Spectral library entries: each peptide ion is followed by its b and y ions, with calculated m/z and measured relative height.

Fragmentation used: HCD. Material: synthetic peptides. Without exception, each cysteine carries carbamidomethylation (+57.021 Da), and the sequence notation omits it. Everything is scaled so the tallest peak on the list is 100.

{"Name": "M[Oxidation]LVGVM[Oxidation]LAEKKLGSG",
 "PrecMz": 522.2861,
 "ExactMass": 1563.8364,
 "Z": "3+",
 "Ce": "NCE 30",
 "mz_values": [652.866, 603.332, 261.127, 525.287, 360.195, 709.408, 789.446, 574.821, 718.409, 589.367, 516.285, 461.272, 902.531, 395.227, 163.071, 451.769, 417.217, 663.320, 220.093, 295.187, 333.177, 1049.566],
 "intensity_values": [100, 99, 33, 28, 26, 14, 13, 12, 11, 9, 8, 7, 7, 5, 4, 4, 3, 3, 2, 2, 2, 2],
 "label": ["y13++", "y12++", "b2", "y10++", "b3", "y14++", "y8", "y11++", "y7", "y6", "b5", "y5", "y9", "y8++", "y2", "y9++", "b4", "b6", "y3", "y6++", "y4", "y10"]}

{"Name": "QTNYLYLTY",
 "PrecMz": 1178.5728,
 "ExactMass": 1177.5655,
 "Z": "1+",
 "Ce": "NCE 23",
 "mz_values": [783.367, 896.451, 620.304, 997.499, 507.220, 559.276, 672.360, 835.424, 344.156, 283.129, 949.467, 230.114, 396.213],
 "intensity_values": [100, 99, 89, 67, 44, 12, 11, 9, 7, 5, 5, 4, 2],
 "label": ["b6", "b7", "b5", "b8", "b4", "y4", "y5", "y6", "b3", "y2", "y7", "b2", "y3"]}

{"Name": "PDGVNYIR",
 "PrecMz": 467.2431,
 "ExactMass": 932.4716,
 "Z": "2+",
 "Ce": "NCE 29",
 "mz_values": [836.426, 721.399, 565.309, 213.087, 270.108, 175.119, 451.266, 664.378, 288.203, 369.177],
 "intensity_values": [100, 66, 37, 19, 16, 15, 9, 5, 3, 3],
 "label": ["y7", "y6", "y4", "b2", "b3", "y1", "y3", "y5", "y2", "b4"]}

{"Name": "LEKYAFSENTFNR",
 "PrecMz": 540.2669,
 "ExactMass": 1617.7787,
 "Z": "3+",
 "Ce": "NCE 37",
 "mz_values": [651.321, 436.230, 537.278, 175.119, 289.162, 867.396, 780.363, 605.329, 243.134, 534.292, 1014.464, 1085.501, 1248.564, 752.398, 371.229, 839.430, 218.619, 420.219, 688.833, 968.472, 1082.515],
 "intensity_values": [100, 74, 64, 42, 38, 31, 29, 20, 19, 11, 11, 11, 10, 8, 4, 4, 2, 2, 2, 2, 2],
 "label": ["y5", "y3", "y4", "y1", "y2", "y7", "y6", "b5", "b2", "b4", "y8", "y9", "y10", "b6", "b3", "b7", "y3++", "b7++", "y11++", "b8", "b9"]}

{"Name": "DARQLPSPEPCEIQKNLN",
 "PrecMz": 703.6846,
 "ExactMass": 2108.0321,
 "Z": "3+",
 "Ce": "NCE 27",
 "mz_values": [994.495, 558.279, 768.400, 584.315, 133.061, 932.455, 1115.551, 497.751, 671.327, 246.145, 384.704, 433.230, 488.283, 616.341, 988.997, 341.188, 690.814, 763.369, 875.433],
 "intensity_values": [100, 94, 81, 62, 44, 38, 25, 19, 19, 12, 12, 12, 12, 12, 12, 6, 6, 6, 6],
 "label": ["b9", "y9++", "b7", "b5", "y1", "b16++", "y9", "b9++", "y11++", "y2", "b7++", "b8++", "y4", "y5", "b17++", "b6++", "b12++", "y13++", "b15++"]}

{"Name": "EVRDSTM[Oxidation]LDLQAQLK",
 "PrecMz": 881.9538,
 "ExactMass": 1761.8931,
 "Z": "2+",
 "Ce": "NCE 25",
 "mz_values": [817.433, 700.435, 1063.472, 260.197, 808.901, 688.326, 459.293, 1304.615, 500.246, 147.113, 752.359, 652.811, 1176.557, 388.255, 1375.652, 1503.711, 587.351, 948.445, 1616.795, 835.361, 532.240, 815.462, 588.782, 767.898, 385.219],
 "intensity_values": [100, 84, 79, 41, 40, 39, 35, 31, 28, 27, 27, 26, 25, 23, 21, 18, 15, 15, 14, 8, 7, 7, 6, 5, 4],
 "label": ["y14++", "y6", "b9", "y2", "b14++", "b6", "y4", "b11", "b4", "y1", "b13++", "b11++", "b10", "y3", "b12", "b13", "y5", "b8", "b14", "b7", "b9++", "y7", "b10++", "y13++", "b3"]}

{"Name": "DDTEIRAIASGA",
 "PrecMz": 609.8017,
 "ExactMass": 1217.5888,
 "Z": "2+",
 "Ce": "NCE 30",
 "mz_values": [985.495, 147.076, 914.458, 234.108, 758.452, 1072.527, 801.374, 887.495, 231.061, 645.368, 305.146, 988.542, 332.109, 1129.548, 461.151, 730.337, 401.190, 365.672, 457.733],
 "intensity_values": [100, 92, 86, 70, 45, 44, 37, 36, 34, 32, 29, 16, 13, 11, 10, 10, 9, 6, 6],
 "label": ["b9", "y2", "b8", "y3", "y8", "b10", "b7", "y9", "b2", "y7", "y4", "y10", "b3", "b11", "b4", "b6", "b7++", "b6++", "b8++"]}

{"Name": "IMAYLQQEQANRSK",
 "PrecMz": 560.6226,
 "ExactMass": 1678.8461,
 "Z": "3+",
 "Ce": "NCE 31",
 "mz_values": [718.368, 783.888, 682.849, 601.318, 245.132, 960.486, 703.385, 832.427, 1088.544, 544.776, 575.326, 316.169, 1201.628, 234.145, 504.289, 390.246, 147.113, 479.232, 480.746, 592.316],
 "intensity_values": [100, 41, 26, 25, 15, 15, 11, 11, 10, 8, 7, 5, 5, 4, 4, 3, 2, 2, 2, 2],
 "label": ["y12++", "y13++", "y11++", "y10++", "b2", "y8", "y6", "y7", "y9", "y9++", "y5", "b3", "y10", "y2", "y4", "y3", "y1", "b4", "y8++", "b5"]}

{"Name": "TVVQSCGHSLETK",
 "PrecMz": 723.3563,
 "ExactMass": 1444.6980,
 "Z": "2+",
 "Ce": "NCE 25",
 "mz_values": [623.298, 201.123, 1018.462, 248.160, 1146.521, 573.764, 1245.589, 1198.552, 300.192, 931.430, 577.319, 771.400, 377.203, 428.250, 672.832, 147.113, 869.393, 490.287, 1069.510, 1299.600, 509.735, 515.282, 956.425, 599.780],
 "intensity_values": [100, 41, 35, 24, 21, 20, 20, 17, 14, 11, 10, 10, 6, 6, 6, 5, 5, 4, 4, 4, 3, 3, 3, 1],
 "label": ["y11++", "b2", "y9", "y2", "y10", "y10++", "y11", "b11", "b3", "y8", "y5", "y7", "y3", "b4", "y12++", "y1", "b8", "y4", "b10", "b12", "y9++", "b5", "b9", "b11++"]}

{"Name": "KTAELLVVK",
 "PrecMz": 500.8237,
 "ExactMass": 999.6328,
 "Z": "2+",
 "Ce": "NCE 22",
 "mz_values": [872.545, 771.497, 854.535, 147.113, 755.466, 246.181, 230.150, 571.418, 700.460, 345.250, 656.398, 458.334, 430.230, 301.187, 543.314],
 "intensity_values": [100, 35, 31, 23, 14, 13, 9, 5, 5, 4, 4, 3, 2, 1, 1],
 "label": ["y8", "y7", "b8", "y1", "b7", "y2", "b2", "y5", "y6", "y3", "b6", "y4", "b4", "b3", "b5"]}

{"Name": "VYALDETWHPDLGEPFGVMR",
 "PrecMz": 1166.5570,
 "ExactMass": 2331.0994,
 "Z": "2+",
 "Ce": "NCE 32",
 "mz_values": [1217.598, 706.370, 1005.519, 1354.657, 1115.516, 334.176, 263.139, 892.435, 1540.737, 677.832, 1120.546, 175.119, 885.917, 792.377, 1035.491, 462.249, 978.457, 1641.784, 306.159, 562.287, 821.396, 835.413, 943.431, 999.973, 1327.595, 1626.743, 447.260, 609.318, 691.330, 770.872, 1117.023, 1885.854, 1440.679, 1770.827],
 "intensity_values": [100, 28, 26, 25, 16, 15, 12, 10, 8, 7, 7, 6, 6, 5, 5, 4, 4, 4, 3, 3, 3, 3, 3, 3, 3, 3, 2, 2, 2, 2, 2, 2, 1, 1],
 "label": ["y11", "y6", "y9", "y12", "b9", "b3", "b2", "y8", "y13", "y12++", "y10", "y1", "y15++", "b7", "y18++", "y4", "b8", "y14", "y2", "b5", "y14++", "y7", "y16++", "y17++", "b11", "b14", "b4", "y5", "b6", "y13++", "y19++", "y16", "b12", "y15"]}

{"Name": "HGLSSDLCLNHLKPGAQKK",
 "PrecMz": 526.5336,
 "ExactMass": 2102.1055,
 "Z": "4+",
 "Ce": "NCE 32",
 "mz_values": [597.263, 697.390, 628.378, 617.375, 710.347, 314.692, 560.833, 195.088, 503.811, 147.113, 756.473, 753.932, 308.172, 395.204, 531.325, 870.377, 898.478, 465.263, 617.785, 869.557, 502.957, 674.327, 1097.504, 653.007, 854.962, 275.208, 570.310, 738.375, 811.446, 355.677, 378.740, 336.210, 541.300, 983.461, 1006.616],
 "intensity_values": [100, 69, 57, 37, 31, 22, 18, 17, 16, 15, 15, 14, 11, 10, 10, 10, 10, 9, 9, 8, 7, 7, 7, 6, 6, 5, 4, 4, 4, 3, 3, 2, 2, 2, 2],
 "label": ["b6", "y12++", "y6", "y11++", "b7", "y6++", "y10++", "b2", "y9++", "y1", "y7", "y13++", "b3", "b4", "y5", "b8", "y16++", "y12+++", "b11++", "y8", "y13+++", "b12++", "b10", "b18+++", "y15++", "y2", "y15+++", "b13++", "y14++", "b7++", "y7++", "y9+++", "y14+++", "b9", "y9"]}

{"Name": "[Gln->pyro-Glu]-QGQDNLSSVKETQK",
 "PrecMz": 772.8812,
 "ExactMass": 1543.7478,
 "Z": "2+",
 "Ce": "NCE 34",
 "mz_values": [297.119, 906.489, 639.273, 526.189, 412.146, 633.357, 376.219, 505.262, 819.457, 147.113, 1019.573, 732.425, 275.171, 169.061, 726.305, 567.312, 1133.616, 1169.543, 453.748, 624.825, 1248.643, 510.290, 1270.591, 410.232, 1398.650],
 "intensity_values": [100, 92, 84, 55, 54, 47, 42, 41, 40, 24, 22, 18, 12, 11, 10, 9, 8, 8, 6, 6, 6, 4, 4, 3, 2],
 "label": ["b3", "y8", "b6", "b5", "b4", "y5", "y3", "y4", "y7", "y1", "y9", "y6", "y2", "b2", "b7", "y10++", "y10", "b11", "y8++", "y11++", "y11", "y9++", "b12", "y7++", "b13"]}

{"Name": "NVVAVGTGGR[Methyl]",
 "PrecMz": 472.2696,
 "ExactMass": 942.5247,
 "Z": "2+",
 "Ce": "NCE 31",
 "mz_values": [730.421, 631.352, 214.119, 461.247, 560.315, 313.187, 384.224, 189.135, 404.225, 303.178, 483.293],
 "intensity_values": [100, 82, 60, 52, 40, 30, 14, 5, 5, 4, 2],
 "label": ["y8", "y7", "b2", "y5", "y6", "b3", "b4", "y1", "y4", "y3", "b5"]}